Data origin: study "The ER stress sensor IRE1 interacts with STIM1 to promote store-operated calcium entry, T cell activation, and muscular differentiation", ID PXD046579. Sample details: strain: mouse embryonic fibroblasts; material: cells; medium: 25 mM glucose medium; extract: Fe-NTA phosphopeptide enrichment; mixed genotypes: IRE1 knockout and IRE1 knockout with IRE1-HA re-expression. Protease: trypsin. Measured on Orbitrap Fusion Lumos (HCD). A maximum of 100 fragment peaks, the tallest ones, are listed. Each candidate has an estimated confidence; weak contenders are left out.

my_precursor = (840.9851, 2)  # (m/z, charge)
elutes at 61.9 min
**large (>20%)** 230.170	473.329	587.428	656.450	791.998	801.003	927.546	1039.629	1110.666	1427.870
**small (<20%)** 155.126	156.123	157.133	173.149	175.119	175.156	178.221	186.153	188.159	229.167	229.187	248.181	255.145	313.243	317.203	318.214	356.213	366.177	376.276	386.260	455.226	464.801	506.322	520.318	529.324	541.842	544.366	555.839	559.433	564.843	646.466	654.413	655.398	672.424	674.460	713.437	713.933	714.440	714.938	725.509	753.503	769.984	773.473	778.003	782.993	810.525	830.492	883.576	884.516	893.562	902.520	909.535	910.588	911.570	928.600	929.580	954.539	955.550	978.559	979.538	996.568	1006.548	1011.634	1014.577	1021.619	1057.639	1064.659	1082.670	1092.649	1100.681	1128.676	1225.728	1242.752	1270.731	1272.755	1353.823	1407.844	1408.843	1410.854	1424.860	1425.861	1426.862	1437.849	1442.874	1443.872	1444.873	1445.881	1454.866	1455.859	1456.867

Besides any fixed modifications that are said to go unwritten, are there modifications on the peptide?
Yep: a TMT 6/10/11-plex tag on the N-terminus, a TMT 6/10/11-plex tag on K1, phosphorylation on S2 and a TMT 6/10/11-plex tag on K9.

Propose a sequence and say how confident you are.
#1 (tmt)-K(tmt)S(ph)PGTQAPK(tmt), probability 0.99

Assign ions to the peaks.
230.170 whole tag | 376.276 y1 | 455.226 int PGTQA | 473.329 y2 | 520.318 b6-H3PO4(2+) | 544.366 y3 | 555.839 b7-H3PO4(2+) | 559.433 a1 | 587.428 b1 | 654.413 y4-H2O | 655.398 y4-NH3 | 656.450 b2-H3PO4 | 672.424 y4 | 753.503 b3-H3PO4 | 773.473 y5 | 791.998 precursor-H3PO4(2+) | 810.525 b4-H3PO4 | 830.492 y6 | 909.535 y7-H2O | 911.570 b5-H3PO4 | 927.546 y7 | 996.568 y8-H3PO4 | 1039.629 b6-H3PO4 | 1110.666 b7-H3PO4

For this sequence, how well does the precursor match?
The error is -1.4 ppm relative to the theoretical m/z of 840.9863.